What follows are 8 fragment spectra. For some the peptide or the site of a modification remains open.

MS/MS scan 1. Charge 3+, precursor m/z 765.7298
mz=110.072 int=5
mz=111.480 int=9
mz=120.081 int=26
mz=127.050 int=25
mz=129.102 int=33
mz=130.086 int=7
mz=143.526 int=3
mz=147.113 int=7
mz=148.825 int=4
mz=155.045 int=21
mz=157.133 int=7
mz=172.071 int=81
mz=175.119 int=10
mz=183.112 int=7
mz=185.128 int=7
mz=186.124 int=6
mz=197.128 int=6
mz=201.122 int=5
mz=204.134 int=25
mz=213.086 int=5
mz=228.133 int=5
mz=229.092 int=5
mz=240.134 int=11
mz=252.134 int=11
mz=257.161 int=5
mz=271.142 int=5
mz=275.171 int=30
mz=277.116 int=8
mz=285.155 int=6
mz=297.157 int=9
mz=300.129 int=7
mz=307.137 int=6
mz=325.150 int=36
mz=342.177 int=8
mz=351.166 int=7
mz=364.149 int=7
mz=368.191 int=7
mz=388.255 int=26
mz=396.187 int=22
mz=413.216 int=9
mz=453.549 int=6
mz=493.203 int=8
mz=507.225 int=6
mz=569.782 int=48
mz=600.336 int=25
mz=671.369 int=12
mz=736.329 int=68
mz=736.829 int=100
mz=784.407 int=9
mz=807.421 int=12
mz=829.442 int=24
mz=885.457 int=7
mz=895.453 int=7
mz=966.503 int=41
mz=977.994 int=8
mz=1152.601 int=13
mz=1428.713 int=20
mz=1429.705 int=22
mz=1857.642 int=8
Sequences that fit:
1. GNIGANGVAIFESVHGTAPDIAGK [99%]
Mods: none
Peak assignments: 172.07 b2 | 966.50 y10 | 325.15 b4-NH3 | 129.10 y1-H2O | 275.17 y3 | 388.26 y4 | 120.08 imm F | 600.34 y6 | 204.13 y2 | 829.44 y9 | 396.19 b5-NH3 | 1429.71 y14 isotope | 155.05 b2-NH3 | 1428.71 y14 | 1152.60 y12 | 671.37 y7 | 413.22 b5 | 342.18 b4 | 277.12 int(FE) | 147.11 y1 | 157.13 int(AI-CO) | 185.13 int(AI) | 364.15 int(FES) | 300.13 int(GANG) | 130.09 y1-NH3 | 285.16 b3 | 186.12 y2-H2O | 110.07 imm H | 257.16 a3 | 228.13 int(NI) | 271.14 int(NGV) | 213.09 int(PD)

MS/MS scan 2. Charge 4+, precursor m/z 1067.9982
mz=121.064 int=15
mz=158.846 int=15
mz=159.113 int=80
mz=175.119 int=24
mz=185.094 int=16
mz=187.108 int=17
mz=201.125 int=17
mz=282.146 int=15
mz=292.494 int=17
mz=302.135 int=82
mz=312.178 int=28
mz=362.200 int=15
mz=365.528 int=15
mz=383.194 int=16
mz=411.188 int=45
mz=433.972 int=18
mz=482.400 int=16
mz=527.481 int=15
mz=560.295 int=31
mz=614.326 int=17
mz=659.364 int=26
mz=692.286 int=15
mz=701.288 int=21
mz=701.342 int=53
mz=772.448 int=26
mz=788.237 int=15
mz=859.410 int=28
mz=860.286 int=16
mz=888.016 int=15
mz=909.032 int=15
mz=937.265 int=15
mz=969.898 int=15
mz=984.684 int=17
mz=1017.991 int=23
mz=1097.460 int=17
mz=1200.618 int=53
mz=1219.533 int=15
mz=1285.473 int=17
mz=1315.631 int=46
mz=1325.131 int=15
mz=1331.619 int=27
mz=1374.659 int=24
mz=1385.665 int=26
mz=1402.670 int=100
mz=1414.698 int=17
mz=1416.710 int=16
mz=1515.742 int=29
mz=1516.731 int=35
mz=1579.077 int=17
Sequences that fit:
1. SVDLESASGEKDLAPPSEPSESFQEHTVDGENQIVFTHR [90%]
Mods: none
Peak assignments: 1402.67 b14 | 302.14 b3 | 159.11 a2 | 1200.62 y10 | 1315.63 y11 | 411.19 int(PPSE) | 560.30 y4 | 1515.74 y13 | 312.18 y2 | 1331.62 b13 | 772.45 y6 | 659.36 y5 | 175.12 y1 | 187.11 b2 | 201.13 int(TV) | 1414.70 y12 | 185.09 int(PS) | 282.15 int(PPS)

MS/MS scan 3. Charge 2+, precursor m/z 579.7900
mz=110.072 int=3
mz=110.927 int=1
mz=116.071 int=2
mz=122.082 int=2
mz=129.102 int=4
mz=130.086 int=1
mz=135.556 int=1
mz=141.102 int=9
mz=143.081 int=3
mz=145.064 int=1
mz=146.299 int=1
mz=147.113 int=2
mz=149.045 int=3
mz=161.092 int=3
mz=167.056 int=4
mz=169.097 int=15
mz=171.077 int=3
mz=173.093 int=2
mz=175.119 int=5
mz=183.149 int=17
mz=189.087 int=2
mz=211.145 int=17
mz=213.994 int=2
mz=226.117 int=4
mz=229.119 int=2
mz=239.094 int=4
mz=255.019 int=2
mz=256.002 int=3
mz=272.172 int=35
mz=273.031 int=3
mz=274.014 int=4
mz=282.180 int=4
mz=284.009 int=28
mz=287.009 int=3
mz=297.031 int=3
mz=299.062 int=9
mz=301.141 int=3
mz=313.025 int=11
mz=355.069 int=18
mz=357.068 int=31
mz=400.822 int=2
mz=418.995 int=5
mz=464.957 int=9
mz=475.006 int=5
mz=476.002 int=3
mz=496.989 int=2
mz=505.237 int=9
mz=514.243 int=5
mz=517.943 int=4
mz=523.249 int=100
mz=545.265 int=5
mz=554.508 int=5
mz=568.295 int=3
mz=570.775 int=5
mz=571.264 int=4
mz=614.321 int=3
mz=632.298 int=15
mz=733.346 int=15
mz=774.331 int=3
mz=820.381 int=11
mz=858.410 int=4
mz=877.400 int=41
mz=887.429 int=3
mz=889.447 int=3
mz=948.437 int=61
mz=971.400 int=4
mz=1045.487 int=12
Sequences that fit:
1. LPAGSTSGSEPR [99%]
Mods: none
Peak assignments: 523.25 y11 2+ | 948.44 y10 | 877.40 y9 | 272.17 y2 | 211.15 b2 | 183.15 a2 | 733.35 y7 | 632.30 y6 | 169.10 int(PA) | 1045.49 y11 | 820.38 y8 | 141.10 int(PA-CO) | 545.27 y5 | 514.24 y11-H2O 2+ | 175.12 y1 | 226.12 int(PAG) | 282.18 b3 | 614.32 b7 | 161.09 int(ST-CO) | 171.08 int(ST-H2O) | 189.09 int(ST)

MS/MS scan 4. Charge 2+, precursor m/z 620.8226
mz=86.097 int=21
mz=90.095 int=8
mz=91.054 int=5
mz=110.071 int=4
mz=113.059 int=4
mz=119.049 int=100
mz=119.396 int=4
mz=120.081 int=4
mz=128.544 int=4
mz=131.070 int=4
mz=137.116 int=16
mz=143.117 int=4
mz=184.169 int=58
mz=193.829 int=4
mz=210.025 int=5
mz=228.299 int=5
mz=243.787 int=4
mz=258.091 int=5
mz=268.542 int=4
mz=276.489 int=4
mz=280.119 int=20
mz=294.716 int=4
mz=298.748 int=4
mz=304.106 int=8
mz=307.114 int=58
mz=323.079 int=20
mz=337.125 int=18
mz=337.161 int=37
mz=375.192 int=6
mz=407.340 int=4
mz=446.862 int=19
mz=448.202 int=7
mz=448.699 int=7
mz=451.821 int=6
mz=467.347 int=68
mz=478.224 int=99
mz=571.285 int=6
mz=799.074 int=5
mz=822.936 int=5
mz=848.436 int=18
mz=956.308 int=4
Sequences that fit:
1. (ac)-RGHINRKGC(cam)T [60%]
2. something unlisted [40%]
Peak assignments: 86.10 imm L/I | 848.44 y7 | 375.19 b3-H2O | 110.07 imm H

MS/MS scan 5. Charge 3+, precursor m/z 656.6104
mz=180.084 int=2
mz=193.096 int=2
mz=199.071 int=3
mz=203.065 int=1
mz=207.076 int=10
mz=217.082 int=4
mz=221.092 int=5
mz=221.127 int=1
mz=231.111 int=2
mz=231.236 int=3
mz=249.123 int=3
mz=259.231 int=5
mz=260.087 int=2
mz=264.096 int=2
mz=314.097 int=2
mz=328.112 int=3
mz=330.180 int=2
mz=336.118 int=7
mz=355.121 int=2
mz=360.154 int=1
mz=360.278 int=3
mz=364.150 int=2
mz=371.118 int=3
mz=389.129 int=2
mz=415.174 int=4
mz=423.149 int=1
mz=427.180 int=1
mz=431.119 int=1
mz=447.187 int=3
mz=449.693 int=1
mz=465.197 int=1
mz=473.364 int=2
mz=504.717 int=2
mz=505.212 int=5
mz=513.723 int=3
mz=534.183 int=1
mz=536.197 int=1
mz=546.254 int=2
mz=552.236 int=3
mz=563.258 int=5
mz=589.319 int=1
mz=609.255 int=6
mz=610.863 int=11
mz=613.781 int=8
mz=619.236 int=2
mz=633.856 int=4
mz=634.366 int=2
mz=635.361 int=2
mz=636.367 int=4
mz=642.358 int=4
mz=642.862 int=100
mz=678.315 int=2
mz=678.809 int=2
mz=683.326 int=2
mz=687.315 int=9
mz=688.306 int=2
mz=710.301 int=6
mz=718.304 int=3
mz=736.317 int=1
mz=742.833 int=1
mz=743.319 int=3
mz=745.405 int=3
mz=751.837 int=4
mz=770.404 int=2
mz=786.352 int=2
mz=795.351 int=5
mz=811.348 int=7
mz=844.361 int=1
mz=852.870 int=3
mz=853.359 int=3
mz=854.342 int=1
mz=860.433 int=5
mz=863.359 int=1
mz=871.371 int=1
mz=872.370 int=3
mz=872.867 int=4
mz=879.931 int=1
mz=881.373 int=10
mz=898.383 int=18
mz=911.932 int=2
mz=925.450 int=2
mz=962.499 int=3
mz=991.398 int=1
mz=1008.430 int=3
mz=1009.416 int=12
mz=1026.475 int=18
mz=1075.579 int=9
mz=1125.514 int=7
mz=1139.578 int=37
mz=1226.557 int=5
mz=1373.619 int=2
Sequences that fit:
1. (carb)-YGDSEFTVQSTTGHC(cam)VH [99%]
Mods: carbamylation on the N-terminus and carbamidomethylation on C15
Peak assignments: 898.38 y8 | 1009.42 y9-NH3 | 881.37 y16 2+ | 207.08 b1 | 687.32 y12 2+ | 613.78 y11 2+ | 1125.51 y10 | 811.35 y7 | 710.30 y6 | 609.26 y5 | 1226.56 y11 | 505.21 y9-NH3 2+ | 563.26 y10 2+ | 795.35 y14 2+ | 872.87 y16-NH3 2+ | 415.17 y3 | 751.84 y13 2+ | 852.87 y15 2+ | 513.72 y9 2+ | 743.32 y13-NH3 2+ | 1008.43 y9-H2O | 872.37 y16-H2O 2+ | 552.24 y4 | 364.15 int(SEF) | 678.81 y12-NH3 2+ | 504.72 y9-H2O 2+ | 264.10 b2 | 389.13 int(GDSE) | 678.32 y12-H2O 2+ | 786.35 y14-H2O 2+ | 1373.62 y12 | 260.09 int(GDS) | 449.69 y8 2+ | 465.20 int(SEFT) | 742.83 y13-H2O 2+ | 844.36 y15-NH3 2+

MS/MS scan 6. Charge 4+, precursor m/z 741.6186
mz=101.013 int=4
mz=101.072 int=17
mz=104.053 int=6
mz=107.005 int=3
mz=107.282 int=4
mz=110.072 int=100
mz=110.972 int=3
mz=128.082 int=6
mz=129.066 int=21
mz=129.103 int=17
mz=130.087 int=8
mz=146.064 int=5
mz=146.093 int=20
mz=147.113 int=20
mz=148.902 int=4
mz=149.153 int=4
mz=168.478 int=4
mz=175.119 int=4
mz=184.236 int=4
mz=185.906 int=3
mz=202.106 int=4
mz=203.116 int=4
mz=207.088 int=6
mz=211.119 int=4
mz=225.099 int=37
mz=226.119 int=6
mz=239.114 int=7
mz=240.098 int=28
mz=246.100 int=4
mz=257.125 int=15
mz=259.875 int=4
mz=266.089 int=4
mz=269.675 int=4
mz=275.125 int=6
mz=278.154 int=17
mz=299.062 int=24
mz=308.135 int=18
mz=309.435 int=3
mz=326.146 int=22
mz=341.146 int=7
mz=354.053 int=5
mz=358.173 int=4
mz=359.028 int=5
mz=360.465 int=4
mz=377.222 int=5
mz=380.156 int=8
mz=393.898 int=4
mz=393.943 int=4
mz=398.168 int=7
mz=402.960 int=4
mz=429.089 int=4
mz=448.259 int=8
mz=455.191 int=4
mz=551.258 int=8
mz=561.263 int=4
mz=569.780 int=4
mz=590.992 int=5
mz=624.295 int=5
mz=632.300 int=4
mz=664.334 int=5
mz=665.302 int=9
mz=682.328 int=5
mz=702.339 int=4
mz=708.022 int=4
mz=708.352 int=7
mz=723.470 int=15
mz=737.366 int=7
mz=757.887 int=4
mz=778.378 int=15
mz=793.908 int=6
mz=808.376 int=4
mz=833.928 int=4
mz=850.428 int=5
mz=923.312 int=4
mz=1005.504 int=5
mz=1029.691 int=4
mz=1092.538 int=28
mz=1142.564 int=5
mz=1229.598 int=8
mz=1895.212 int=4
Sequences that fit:
1. VSQRHSTPQN(deam)KNAVSVHSNLNSEAVMK [30%]
2. VSQRHSTPQ(deam)NKNAVSVHSNLNSEAVMK [20%]
3. VSQ(deam)RHSTPQNKNAVSVHSNLNSEAVMK [20%]
4. VSQRHSTPQNKNAVSVHSNLNSEAVMK as its M+1 isotope [15%]
5. something unlisted [15%]
Peak assignments for the leading candidate: 110.07 imm H | 1092.54 y10 | 326.15 int(HST) | 147.11 y1 | 308.14 int(HST-H2O) | 129.10 y1-H2O | 278.15 y2 | 101.07 imm Q | 778.38 y7 | 1229.60 y11 | 130.09 y1-NH3 | 448.26 y4 | 341.15 int(PQN(deam)) | 708.35 y13 2+ | 737.37 p-NH3 4+ | 104.05 imm M | 664.33 y6 | 1005.50 y9 | 377.22 y3 | 850.43 y16 2+ | 757.89 y14 2+ | 358.17 int(N(deam)KN)

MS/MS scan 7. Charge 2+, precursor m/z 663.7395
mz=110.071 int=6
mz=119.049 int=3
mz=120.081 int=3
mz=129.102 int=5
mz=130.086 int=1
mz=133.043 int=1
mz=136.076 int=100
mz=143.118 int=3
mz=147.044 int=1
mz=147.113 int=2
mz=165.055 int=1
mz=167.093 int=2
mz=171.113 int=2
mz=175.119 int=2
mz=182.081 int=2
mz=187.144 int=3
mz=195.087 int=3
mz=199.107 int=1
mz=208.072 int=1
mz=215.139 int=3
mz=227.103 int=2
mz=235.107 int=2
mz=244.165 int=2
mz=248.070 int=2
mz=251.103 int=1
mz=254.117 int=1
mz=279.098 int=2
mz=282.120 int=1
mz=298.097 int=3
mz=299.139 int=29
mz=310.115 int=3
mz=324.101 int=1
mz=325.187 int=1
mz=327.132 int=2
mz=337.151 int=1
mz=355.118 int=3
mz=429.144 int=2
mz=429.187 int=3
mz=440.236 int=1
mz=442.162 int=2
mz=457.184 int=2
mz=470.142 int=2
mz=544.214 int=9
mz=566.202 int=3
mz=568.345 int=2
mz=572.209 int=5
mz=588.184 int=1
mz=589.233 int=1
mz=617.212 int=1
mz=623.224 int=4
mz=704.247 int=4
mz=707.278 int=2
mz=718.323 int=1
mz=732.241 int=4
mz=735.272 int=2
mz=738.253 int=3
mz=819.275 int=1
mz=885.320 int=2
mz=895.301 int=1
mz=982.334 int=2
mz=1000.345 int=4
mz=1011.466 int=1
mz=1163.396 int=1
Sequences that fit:
1. YYDFDGHC(cam)SY [99%]
Mods: carbamidomethylation on C8
Peak assignments: 136.08 imm Y | 299.14 a2 | 110.07 imm H | 623.22 y5 | 1000.35 y8 | 298.10 int(HC(cam)) | 566.20 y4 | 310.12 int(DGH) | 738.25 y6 | 355.12 int(GHC(cam)) | 120.08 imm F | 195.09 int(GH) | 442.16 b3 | 885.32 y7 | 457.18 int(FDGH) | 279.10 int(YD) | 182.08 y1 | 167.09 int(GH-CO) | 248.07 int(C(cam)S) | 429.14 y3 | 982.33 y8-H2O | 470.14 int(DGHC(cam)) | 327.13 b2 | 589.23 b4 | 133.04 imm C(cam) | 251.10 y2-H2O

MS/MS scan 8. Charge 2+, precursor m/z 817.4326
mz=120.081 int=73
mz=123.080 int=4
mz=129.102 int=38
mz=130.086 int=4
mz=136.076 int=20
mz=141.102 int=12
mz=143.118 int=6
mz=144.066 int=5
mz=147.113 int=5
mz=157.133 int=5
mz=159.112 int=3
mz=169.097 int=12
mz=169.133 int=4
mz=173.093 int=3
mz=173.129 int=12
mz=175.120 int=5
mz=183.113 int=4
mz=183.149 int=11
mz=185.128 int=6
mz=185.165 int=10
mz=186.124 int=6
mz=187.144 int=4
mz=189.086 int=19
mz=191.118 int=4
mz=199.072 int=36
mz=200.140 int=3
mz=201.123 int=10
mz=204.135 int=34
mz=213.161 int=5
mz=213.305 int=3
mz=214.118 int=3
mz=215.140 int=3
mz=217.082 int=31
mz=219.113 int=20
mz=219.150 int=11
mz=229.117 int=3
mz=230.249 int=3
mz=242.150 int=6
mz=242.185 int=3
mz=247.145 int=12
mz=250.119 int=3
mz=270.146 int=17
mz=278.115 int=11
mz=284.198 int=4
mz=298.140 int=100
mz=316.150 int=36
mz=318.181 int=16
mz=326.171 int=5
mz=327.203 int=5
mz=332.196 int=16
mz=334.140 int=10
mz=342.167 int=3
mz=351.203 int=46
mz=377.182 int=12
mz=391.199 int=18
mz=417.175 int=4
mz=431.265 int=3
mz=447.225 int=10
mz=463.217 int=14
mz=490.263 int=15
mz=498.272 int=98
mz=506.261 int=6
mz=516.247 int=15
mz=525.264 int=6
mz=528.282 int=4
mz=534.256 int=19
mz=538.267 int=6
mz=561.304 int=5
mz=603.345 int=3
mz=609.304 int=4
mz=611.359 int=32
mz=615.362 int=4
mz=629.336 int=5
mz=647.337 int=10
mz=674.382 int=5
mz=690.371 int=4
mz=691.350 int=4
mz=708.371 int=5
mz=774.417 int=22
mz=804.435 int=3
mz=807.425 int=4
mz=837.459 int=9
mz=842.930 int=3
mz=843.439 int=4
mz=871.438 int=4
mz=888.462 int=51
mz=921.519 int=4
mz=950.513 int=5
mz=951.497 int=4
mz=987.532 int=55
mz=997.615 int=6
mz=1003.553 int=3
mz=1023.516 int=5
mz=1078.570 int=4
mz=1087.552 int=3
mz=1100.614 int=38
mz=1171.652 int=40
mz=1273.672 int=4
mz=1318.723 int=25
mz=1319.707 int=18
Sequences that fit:
1. DTVFALVNYIFFKG [99%]
Mods: none
Peak assignments: 298.14 b3-H2O | 498.27 y4 | 120.08 imm F | 987.53 y8 | 888.46 y7 | 351.20 y3 | 1171.65 y10 | 1100.61 y9 | 316.15 b3 | 199.07 b2-H2O | 204.14 y2 | 611.36 y5 | 217.08 b2 | 1318.72 y11 | 774.42 y6 | 136.08 imm Y | 219.11 int(FA) | 534.26 b5 | 189.09 a2 | 391.20 int(NYI) | 318.18 int(VFA) | 332.20 int(FAL) | 516.25 b5-H2O | 490.26 int(LVNY) | 463.22 b4 | 377.18 int(VNY) | 173.13 int(TV-CO) | 247.15 int(VF) | 278.12 int(NY) | 219.15 int(VF-CO) | 647.34 b6 | 201.12 int(TV) | 185.17 int(LV-CO) | 538.27 int(NYIF) | 186.12 y2-H2O | 185.13 int(AL) | 506.26 a5 | 213.16 int(LV) | 327.20 int(LVN) | 1023.52 b9 | 157.13 int(AL-CO) | 629.34 b6-H2O | 871.44 y7-NH3 | 191.12 int(FA-CO) | 183.11 int(TV-H2O) | 284.20 int(ALV) | 250.12 int(NY-CO) | 214.12 int(VN) | 431.27 int(VFAL)

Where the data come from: The sample originates from Homo sapiens. Peptides were fragmented with HCD.